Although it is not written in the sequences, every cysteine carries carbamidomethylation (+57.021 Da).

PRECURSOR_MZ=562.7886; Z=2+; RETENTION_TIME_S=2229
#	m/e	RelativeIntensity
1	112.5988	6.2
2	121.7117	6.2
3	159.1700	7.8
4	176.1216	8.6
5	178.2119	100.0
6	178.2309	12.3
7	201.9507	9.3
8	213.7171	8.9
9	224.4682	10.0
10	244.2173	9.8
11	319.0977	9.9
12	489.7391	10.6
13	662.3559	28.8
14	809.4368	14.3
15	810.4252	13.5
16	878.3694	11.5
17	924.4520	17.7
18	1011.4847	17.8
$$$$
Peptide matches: {"ISDFGTSK(+114.04)R": 0.99}
Modified residues: a diglycine remnant of ubiquitin on K8 | Molecular formula: C47H77N15O17 | Theoretical neutral mass: 1123.5622 Da | Intensity explained: 26% | Bonds covered: 4 of 8 | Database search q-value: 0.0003 | Neutral mass: 1123.563 Da
Assignments:
mz,ion
662.3559,y5
1011.4847,y8
924.4520,y7
809.4368,y6

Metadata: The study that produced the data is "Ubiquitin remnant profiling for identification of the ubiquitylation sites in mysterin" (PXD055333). The sample comes from Homo sapiens. Sample details: strain: HEK293T; material: cells; genotype: mysterin RING finger mutant (H4014N) overexpression; extract: K-ε-GG ubiquitin remnant peptide enrichment. Proteins were cut into peptides with trypsin. Acquisition: HCD on Orbitrap Fusion Lumos.